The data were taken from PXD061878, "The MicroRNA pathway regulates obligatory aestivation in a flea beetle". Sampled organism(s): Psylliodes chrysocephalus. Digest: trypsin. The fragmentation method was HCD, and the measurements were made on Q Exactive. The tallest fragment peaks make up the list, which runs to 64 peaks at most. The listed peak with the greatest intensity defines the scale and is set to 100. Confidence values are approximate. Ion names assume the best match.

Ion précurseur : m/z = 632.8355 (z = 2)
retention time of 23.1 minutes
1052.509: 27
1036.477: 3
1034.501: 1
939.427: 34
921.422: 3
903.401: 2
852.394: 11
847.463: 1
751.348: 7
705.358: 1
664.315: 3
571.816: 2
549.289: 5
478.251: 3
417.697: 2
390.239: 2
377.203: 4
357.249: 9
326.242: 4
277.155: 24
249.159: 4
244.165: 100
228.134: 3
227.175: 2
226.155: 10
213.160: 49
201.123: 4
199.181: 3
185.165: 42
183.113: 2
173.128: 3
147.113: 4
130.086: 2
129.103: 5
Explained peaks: y(1) (147.113), y(3) (377.203), y(4) (478.251), y(5) (549.289), y(6) (664.315), y(7) (751.348), y(8) (852.394), y(9) (939.427), y(10) (1052.509), b(2) (213.160), b(3) (326.242), y(1)-H2O (129.103), y(1)-NH3 (130.086), y(8)-H2O(2+) (417.697), y(9)-H2O (921.422), y(10)-H2O (1034.501), a(2) (185.165), internal-IS-CO (173.128), internal-IS-H2O (183.113), internal-LI-CO (199.181), internal-IS (201.123), internal-LI (227.175)
Call: VLISTSDATTEK
Est. probability: 99%
Calculated monoisotopic mass: 1263.6558 Da | Intensity explained: 58% | Cleavages seen: 9 of 11